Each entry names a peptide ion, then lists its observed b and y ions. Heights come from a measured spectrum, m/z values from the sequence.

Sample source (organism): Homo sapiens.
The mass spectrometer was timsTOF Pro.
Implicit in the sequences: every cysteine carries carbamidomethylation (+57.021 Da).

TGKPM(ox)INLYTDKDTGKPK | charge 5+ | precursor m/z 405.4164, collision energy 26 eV
244.166, 63 (y2) / 287.171, 84 (b3) / 372.261, 47 (y3) / 387.229, 79 (y7++) / 429.282, 39 (y4) / 436.239, 73 (b8++) /
444.743, 100 (y8++) / 530.330, 38 (y5) / 531.260, 61 (b5) / 568.294, 37 (b10++) / 576.798, 60 (y10++) / 644.344, 22 (b6) /
645.357, 51 (y6) / 758.387, 72 (b7) / 773.452, 49 (y7) / 888.479, 49 (y8)

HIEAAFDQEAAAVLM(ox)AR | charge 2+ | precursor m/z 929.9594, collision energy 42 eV
251.150, 33 (b2) / 380.193, 57 (b3) / 451.230, 61 (b4) / 506.276, 74 (y4) / 522.267, 94 (b5) / 669.336, 55 (b6) /
676.381, 67 (y6) / 784.362, 17 (b7) / 818.455, 100 (y8) / 912.421, 32 (b8) / 1075.556, 16 (y10) / 1183.538, 46 (b11) /
1408.689, 38 (y13)

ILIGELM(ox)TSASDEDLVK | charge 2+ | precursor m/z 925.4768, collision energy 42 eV
227.175, 60 (b2) / 340.259, 24 (b3) / 359.265, 100 (y3) / 397.281, 43 (b4) / 526.324, 92 (b5) / 603.335, 41 (y5) /
639.408, 28 (b6) / 786.443, 85 (b7) / 805.394, 22 (y7) / 876.431, 59 (y8) / 887.491, 12 (b8) / 963.463, 22 (y9) /
1064.511, 62 (y10) / 1132.592, 27 (b11) / 1211.546, 43 (y11) / 1324.630, 12 (y12) / 1453.673, 12 (y13)